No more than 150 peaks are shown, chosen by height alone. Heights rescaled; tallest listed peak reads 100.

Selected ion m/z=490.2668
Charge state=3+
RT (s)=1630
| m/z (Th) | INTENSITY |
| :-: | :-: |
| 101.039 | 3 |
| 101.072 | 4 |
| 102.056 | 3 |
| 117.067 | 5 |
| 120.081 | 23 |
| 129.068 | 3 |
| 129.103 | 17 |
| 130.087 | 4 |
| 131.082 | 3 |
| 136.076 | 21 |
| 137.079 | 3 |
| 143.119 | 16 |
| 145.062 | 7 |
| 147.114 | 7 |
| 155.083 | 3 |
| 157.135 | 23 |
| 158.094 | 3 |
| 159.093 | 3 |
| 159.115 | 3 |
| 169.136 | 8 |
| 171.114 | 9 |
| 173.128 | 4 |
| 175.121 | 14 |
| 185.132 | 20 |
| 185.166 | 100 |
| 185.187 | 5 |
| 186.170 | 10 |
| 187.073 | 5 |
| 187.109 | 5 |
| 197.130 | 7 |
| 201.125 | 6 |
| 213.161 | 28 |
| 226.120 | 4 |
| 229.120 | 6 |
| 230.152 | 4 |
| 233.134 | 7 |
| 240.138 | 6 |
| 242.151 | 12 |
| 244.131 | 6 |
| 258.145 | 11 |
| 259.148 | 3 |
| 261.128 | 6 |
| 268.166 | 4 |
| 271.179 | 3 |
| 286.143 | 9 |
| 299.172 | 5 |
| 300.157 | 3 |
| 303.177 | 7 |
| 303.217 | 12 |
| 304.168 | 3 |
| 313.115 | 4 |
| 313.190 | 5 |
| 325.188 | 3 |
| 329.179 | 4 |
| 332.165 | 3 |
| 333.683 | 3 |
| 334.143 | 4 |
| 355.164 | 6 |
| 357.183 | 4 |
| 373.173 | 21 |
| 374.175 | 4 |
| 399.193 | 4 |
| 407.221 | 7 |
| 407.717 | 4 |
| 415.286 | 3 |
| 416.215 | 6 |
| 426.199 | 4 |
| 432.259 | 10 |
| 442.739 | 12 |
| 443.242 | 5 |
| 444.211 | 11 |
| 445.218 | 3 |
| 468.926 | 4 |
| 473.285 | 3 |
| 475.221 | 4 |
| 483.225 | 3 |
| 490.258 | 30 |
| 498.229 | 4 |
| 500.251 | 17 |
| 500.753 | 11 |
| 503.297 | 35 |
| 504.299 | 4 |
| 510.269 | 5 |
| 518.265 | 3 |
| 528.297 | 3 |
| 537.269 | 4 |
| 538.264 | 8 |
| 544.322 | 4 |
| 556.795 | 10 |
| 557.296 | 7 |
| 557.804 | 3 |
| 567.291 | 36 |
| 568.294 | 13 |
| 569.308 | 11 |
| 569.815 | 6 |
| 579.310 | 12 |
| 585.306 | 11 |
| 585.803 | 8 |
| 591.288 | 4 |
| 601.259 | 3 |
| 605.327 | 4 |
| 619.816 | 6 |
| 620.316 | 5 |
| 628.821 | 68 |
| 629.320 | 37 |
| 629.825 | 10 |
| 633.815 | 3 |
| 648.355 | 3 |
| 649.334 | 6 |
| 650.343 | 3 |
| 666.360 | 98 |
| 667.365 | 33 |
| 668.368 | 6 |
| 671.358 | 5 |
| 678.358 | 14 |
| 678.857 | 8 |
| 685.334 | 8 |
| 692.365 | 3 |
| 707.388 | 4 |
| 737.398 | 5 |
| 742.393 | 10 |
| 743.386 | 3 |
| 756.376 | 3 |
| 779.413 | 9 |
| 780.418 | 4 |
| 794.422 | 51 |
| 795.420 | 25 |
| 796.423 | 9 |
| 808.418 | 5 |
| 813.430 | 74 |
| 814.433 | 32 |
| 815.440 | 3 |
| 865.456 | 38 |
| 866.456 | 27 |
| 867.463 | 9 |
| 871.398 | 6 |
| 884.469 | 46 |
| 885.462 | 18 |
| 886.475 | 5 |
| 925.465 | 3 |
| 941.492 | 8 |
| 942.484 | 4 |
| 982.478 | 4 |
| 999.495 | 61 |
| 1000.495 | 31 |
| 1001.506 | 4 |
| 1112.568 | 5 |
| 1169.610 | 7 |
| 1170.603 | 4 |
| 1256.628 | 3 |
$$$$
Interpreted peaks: imm E at 102.056; internal-SG-CO at 117.067; imm F at 120.081; y1-H2O at 129.103; y1-NH3 at 130.087; imm Y at 136.076; imm Y isotope at 137.079; internal-GL-CO at 143.119; internal-SG at 145.062; y1 at 147.114; internal-VS-CO at 159.115; internal-GL at 171.114; a2 at 185.166; a2 isotope at 186.170; internal-DA at 187.073; internal-VS at 187.109; internal-LD-CO at 201.125; b2 at 213.161; internal-VSG-H2O at 226.120; internal-LD at 229.120; internal-SGL-H2O at 240.138; internal-VSG at 244.131; internal-SGL at 258.145; internal-SGL isotope at 259.148; internal-GLD at 286.143; internal-LDA at 300.157; y2 at 303.217; y5++ at 333.683; internal-DAF at 334.143; internal-SGLD at 373.173; internal-SGLD isotope at 374.175; y6++ at 407.221; y3 at 432.259; y7++ at 442.739; y7++ isotope at 443.242; y8++ at 500.251; y8++ isotope at 500.753; y4 at 503.297; y4 isotope at 504.299; y9++ at 556.795; y9++ isotope at 557.296; y10++ at 585.306; y10++ isotope at 585.803; y11-H2O++ at 619.816; y11-H2O++ isotope at 620.316; y11++ at 628.821; y11++ isotope at 629.320; y11++ 2nd isotope at 629.825; y5-H2O at 648.355; y5-NH3 at 649.334; y5-NH3 isotope at 650.343; y5 at 666.360; y5 isotope at 667.365; y5 2nd isotope at 668.368; y12++ at 678.358; y12++ isotope at 678.857; y6 at 813.430; y6 isotope at 814.433; y6 2nd isotope at 815.440; y7 at 884.469; y8-NH3 at 982.478; y8 at 999.495; y8 isotope at 1000.495; y8 2nd isotope at 1001.506; y9 at 1112.568; y10 at 1169.610; y10 isotope at 1170.603; y11 at 1256.628
Interpretation: IVSGLDAFYAERK
Conf.: almost certain
PTMs: none
Chemical formula: C67H105N17O20
Precursor mass error: +4.3 ppm
Bonds covered: 12 of 12
Protein: Uncharacterized protein (C3Y92_04945, A0A4V0YRD7)
Probably mixed in: IAGAVGFSTR (2+), giving y1 at 175.121; b3 at 242.151; b4 at 313.190; y4 at 510.269; y5 at 567.291; y7 at 737.398; y8 at 794.422; y9 at 865.456

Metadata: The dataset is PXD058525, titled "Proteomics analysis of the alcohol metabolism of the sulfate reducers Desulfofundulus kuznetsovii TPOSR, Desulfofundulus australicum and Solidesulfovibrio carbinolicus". Conditions of this sample: material: cells; genotype: wild type; treatment: electron donor: methanol; dose: 20 mM; medium: sulfate basal medium with cobalt and vitamin B12; time: mid-exponential phase. Digest: trypsin. Mass spectrometer Orbitrap Exploris 480, fragmentation HCD.